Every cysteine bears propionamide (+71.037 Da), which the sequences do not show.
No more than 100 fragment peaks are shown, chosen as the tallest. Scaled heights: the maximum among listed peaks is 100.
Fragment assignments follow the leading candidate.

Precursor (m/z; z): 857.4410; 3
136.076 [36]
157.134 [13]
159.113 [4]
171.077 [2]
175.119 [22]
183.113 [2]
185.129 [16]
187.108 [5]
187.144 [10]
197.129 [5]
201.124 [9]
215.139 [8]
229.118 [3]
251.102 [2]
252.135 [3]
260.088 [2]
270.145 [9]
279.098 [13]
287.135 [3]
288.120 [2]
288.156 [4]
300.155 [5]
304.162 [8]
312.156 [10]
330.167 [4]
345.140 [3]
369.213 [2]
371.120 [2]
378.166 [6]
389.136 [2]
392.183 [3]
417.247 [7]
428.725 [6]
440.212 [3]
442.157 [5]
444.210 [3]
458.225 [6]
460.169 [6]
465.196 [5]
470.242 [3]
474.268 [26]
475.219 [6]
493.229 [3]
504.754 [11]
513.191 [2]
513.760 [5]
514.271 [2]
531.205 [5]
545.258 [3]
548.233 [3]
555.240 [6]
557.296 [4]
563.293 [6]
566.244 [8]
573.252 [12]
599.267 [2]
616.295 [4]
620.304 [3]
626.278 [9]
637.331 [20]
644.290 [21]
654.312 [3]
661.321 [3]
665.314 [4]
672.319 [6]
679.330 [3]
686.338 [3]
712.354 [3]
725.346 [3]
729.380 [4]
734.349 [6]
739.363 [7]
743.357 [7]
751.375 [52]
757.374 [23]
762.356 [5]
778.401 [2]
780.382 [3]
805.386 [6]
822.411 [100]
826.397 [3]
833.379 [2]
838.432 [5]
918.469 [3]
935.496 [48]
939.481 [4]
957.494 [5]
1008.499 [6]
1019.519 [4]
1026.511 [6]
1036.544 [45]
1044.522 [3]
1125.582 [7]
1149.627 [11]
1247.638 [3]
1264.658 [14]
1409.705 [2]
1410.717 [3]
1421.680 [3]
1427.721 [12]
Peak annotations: 175.12 [y1 +R]; 304.16 [y2 +E]; 417.25 [y3 +L]; 474.27 [y4 +G]; 637.33 [y5 +Y]; 751.38 [y6 +N]; 822.41 [y7 +A]; 935.50 [y8 +L]; 1036.54 [y9 +T]; 1149.63 [y10 +L]; 1264.66 [y11 +D]; 1427.72 [y12 +Y]; 185.13 [b2 +LA]; 300.16 [b3 +D]; 444.21 [b5 +GS]; 573.25 [b6 +E]; 644.29 [b7 +A]; 757.37 [b8 +L]; 957.49 [b10 +VT]; 1044.52 [b11 +S]; 1421.68 [b14 +VYD]; 287.14 [y2-NH3]; 620.30 [y5-NH3]; 734.35 [y6-NH3]; 805.39 [y7-NH3]; 918.47 [y8-NH3]; 1019.52 [y9-NH3]; 1247.64 [y11-NH3]; 1409.71 [y12-H2O]; 555.24 [b6-H2O]; 626.28 [b7-H2O]; 739.36 [b8-H2O]; 838.43 [b9-H2O]; 939.48 [b10-H2O]; 1026.51 [b11-H2O]; 1125.58 [b12-H2O]; 157.13 [a2]; 545.26 [a6]; 616.30 [a7]; 729.38 [a8]; 159.11 [SV-CO internal]; 183.11 [VT-H2O internal]; 187.11 [SV internal]; 187.14 [LT-CO internal]; 197.13 [LT-H2O internal]; 201.12 [VT internal]; 215.14 [LT internal]; 229.12 [DL internal]; 251.10 [YD-CO internal]; 260.09 [DGS internal]; 270.15 [VTS-H2O internal]; 279.10 [YD internal]; 288.12 [SEA internal]; 288.16 [VTS internal]; 312.16 [DLT-H2O internal]; 330.17 [DLT internal]; 345.14 [GSEA internal]; 378.17 [VYD internal]; 392.18 [YDL internal]; 465.20 [SVYD internal]; 493.23 [YDLT internal]; 136.08 [immonium Y]; 1410.72 [y12-H2O+i]
Peptide candidates:
* LADGSEALVTSVYDLTLANYGLER [0.99]
Molecular formula: C113H180N28O40; Explained intensity: 82%; Bond coverage: 20 of 23; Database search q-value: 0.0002; Neutral mass: 2569.301 Da

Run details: Protein digestion was performed with trypsin. Measured on Q Exactive.